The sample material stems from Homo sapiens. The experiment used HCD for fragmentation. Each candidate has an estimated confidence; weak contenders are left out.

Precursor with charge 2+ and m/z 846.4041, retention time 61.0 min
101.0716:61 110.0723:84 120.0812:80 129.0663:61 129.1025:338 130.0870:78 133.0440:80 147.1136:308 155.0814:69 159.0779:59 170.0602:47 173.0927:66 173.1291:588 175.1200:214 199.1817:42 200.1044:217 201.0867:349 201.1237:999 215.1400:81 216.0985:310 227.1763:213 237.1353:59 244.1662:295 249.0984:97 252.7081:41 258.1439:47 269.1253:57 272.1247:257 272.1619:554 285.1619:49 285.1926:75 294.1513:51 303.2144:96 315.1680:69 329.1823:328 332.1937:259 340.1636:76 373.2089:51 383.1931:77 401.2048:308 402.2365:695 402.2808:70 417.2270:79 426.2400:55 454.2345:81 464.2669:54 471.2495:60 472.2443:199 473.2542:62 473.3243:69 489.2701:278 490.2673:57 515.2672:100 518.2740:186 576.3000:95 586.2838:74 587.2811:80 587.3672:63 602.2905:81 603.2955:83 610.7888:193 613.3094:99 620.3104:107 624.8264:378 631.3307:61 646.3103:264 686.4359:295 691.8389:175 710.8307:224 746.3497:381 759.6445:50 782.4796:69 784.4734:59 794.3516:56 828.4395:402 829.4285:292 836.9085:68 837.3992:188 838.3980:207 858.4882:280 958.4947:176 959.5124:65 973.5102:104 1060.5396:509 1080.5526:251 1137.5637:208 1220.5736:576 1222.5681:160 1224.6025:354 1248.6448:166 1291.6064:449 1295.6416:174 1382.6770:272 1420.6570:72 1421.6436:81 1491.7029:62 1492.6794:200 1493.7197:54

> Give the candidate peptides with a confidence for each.
SLAEAC(+57.02)SDGDVNAVRK
Estimated confidence: 0.99

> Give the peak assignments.
129.1025 y1-H2O, 130.0870 y1-NH3, 133.0440 Imm-C(cam), 147.1136 y1, 173.0927 int AE-CO, 173.1291 a2, 201.0867 int AE, 201.1237 b2, 244.1662 a3, 272.1247 int AEA, 272.1619 b3, 303.2144 y2, 373.2089 a4, 383.1931 b4-H2O, 401.2048 b4, 402.2808 y3, 454.2345 b5-H2O, 472.2443 b5, 473.3243 y4, 587.3672 y5, 610.7888 y11^2+, 646.3103 y12^2+, 686.4359 y6, 710.8307 y13^2+, 746.3497 y14^2+, 837.3992 prec-H2O^2+, 858.4882 y8, 973.5102 y9, 1060.5396 y10, 1220.5736 y11, 1291.6064 y12, 1420.6570 y13, 1491.7029 y14

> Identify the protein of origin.
Ankyrin repeat and KH domain-containing protein 1 (ANKHD1, Q8IWZ3), residues 208 to 223.

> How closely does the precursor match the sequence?
That is an error of -0.5 ppm, since the calculated m/z is 846.4045.

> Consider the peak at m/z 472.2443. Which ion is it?
The ion b5 gives the peak at m/z 472.2443; it corresponds to the first 5 residues (SLAEA), charge 1+.